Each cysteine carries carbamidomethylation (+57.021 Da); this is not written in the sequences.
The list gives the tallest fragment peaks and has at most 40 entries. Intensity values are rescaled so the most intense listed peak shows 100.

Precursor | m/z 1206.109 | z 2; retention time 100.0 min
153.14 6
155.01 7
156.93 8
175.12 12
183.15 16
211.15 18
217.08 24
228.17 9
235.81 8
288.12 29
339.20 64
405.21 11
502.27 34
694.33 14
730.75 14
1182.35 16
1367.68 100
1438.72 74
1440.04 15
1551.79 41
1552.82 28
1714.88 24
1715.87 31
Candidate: SEAAPLQYIAPFTGASIGEWFR [probable, 90%]
Calculated mass: 2410.1957 Da
Cleavages seen: 8 of 21
Protein match: ATP synthase subunit alpha (MMYC01_208904, A0A175VRU2)
Protein positions: 279-300
Observed mass: 2410.203 Da
Residues the ladder does not order: S1-E2, A4-Q7, P11-I17, G18-F21
Matched peaks:
ion	m/z
y1	175.12
int PL-CO	183.15
int PL	211.15
b2	217.08
b3	288.12
int PLQ	339.20
int LQY	405.21
int PLQY	502.27
y5	694.33
y12	1367.68
y13	1438.72
y14	1551.79
y15	1714.88
y15 isotope	1715.87

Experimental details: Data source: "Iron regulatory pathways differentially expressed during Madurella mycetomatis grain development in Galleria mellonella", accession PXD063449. Source organism: Madurella mycetomatis. Sample conditions: strain: MM55; material: mycelia; treatment: iron limitation; time: 7 days; medium: iron-deplete yeast nitrogen base with glucose and glutamine, pH 6.5; extract: SDS lysate, FASP tryptic digest. Enzymatic digestion was performed using trypsin. The fragmentation method was HCD, and the measurements were made on Q Exactive.